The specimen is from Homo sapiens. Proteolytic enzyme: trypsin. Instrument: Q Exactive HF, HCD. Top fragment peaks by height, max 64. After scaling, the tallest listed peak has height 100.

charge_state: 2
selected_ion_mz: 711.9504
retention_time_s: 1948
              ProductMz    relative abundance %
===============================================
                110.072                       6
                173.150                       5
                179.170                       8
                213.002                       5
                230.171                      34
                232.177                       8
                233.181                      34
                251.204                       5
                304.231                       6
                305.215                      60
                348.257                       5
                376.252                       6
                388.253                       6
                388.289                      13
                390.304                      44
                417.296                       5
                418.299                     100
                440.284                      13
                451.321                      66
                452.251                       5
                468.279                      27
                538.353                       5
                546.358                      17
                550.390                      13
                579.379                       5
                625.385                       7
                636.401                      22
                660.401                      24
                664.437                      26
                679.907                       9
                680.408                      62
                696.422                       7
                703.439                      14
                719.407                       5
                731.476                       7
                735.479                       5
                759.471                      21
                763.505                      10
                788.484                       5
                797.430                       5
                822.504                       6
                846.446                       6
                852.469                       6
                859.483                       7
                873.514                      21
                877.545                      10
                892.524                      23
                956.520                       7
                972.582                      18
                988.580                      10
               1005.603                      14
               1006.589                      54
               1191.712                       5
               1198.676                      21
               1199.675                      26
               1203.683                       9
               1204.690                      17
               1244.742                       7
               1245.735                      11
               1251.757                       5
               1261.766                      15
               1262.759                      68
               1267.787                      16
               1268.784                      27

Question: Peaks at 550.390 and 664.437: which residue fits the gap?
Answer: Delta = 114.047; match: asparagine (N) (residue mass 114.043).

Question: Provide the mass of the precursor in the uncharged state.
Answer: It is 1421.886 Da, since (m/z − 1.00728) × 2 gives that value.

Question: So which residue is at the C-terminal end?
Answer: It is lysine (K).

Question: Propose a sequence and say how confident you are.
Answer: (+304.21)-IQNVNVK(+304.21) 99%

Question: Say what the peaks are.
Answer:
418.299: b1
451.321: y1
305.215: cleaved tag
390.304: a1
664.437: y3
660.401: b3
873.514: b5
759.471: b4
972.582: b6
546.358: b2
1005.603: y6
703.439: precursor-NH3^2
550.390: y2
988.580: y6-NH3
877.545: y5
763.505: y4
731.476: a4

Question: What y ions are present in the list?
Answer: y1, y2, y3, y4, y5 and y6.

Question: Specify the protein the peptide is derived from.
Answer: Protein ELYS (AHCTF1, Q8WYP5), residues 1746 to 1752.

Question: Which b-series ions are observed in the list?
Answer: b1, b2, b3, b4, b5 and b6.